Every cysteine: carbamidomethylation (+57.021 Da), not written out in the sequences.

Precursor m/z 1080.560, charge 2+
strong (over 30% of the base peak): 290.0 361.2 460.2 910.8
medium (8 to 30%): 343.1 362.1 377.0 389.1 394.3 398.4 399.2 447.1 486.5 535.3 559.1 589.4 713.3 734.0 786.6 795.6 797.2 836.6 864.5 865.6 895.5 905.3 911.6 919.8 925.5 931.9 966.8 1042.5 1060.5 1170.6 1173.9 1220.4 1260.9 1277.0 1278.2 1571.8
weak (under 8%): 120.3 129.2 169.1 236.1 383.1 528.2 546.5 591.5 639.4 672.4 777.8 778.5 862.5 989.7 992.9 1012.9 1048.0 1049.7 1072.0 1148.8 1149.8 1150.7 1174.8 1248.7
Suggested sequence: (carb)-VFAVEPVDSPVISGGQPGPHK (0.40) / none of these (0.60)
Observed mass: 2159.105 Da
Assigned peaks: 120.3 -> imm F; 129.2 -> y1-H2O+; 290.0 -> b2+; 343.1 -> b3-H2O+; 361.2 -> b3+; 362.1 -> b3+ isotope; 460.2 -> b4+; 535.3 -> y5+; 589.4 -> b5+; 786.6 -> y16++; 864.5 -> y9+; 865.6 -> y9+ isotope; 1260.9 -> y13+; 1571.8 -> y16+

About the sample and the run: Organism of origin: Methylorubrum extorquens PA1. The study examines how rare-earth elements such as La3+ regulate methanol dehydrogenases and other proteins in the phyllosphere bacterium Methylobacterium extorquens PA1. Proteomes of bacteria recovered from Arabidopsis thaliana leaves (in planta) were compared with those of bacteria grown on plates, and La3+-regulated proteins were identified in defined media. Conditions of this sample: strain: PA1; material: bacterial cells. Enzyme used for proteolysis: trypsin. Measured on Orbitrap Fusion (HCD). Low-resolution MS/MS; allow 0.5 m/z on fragment masses.